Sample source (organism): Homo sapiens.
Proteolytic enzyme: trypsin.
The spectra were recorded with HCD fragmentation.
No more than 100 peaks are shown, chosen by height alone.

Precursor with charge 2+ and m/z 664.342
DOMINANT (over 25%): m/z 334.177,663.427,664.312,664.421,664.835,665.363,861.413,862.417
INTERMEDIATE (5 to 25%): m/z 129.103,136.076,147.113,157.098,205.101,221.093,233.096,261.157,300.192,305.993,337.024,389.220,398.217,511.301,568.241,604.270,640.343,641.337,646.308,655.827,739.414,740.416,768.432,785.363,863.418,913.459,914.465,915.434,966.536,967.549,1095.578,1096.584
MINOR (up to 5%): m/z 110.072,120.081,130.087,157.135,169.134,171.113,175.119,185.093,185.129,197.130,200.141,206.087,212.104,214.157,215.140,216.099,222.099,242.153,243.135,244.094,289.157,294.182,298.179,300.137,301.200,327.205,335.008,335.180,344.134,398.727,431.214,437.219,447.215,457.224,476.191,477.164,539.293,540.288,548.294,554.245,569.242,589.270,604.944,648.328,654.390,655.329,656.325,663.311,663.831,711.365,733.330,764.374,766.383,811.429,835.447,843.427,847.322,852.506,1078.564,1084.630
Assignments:
147.113,y1 +K
261.157,y2 +N
398.217,y3 +H
511.301,y4 +L
640.343,y5 +E
739.414,y6 +V
852.506,y7 +L
966.536,y8 +N
1095.578,y9 +E
548.294,y9 2+
233.096,b2 +TM
589.270,b5 +ENL
129.103,y1-H2O
130.087,y1-NH3
1078.564,y9-NH3
539.293,y9-H2O 2+
344.134,b3-H2O
205.101,a2
655.329,precursor-H2O 2+
655.827,precursor-NH3 2+
327.205,internal NLV
110.072,immonium H
656.325,precursor-NH3 2+ iso1
740.416,y6 iso1
1096.584,y9 iso1
Call: TMENLVELHNK
How sure: confident
Elemental formula: C56H94N16O19S; Calculated monoisotopic mass: 1326.6602 Da; Explained intensity: 22%; From protein: Tubby-related protein 3 (TULP3, O75386); Neutral mass: 1326.669 Da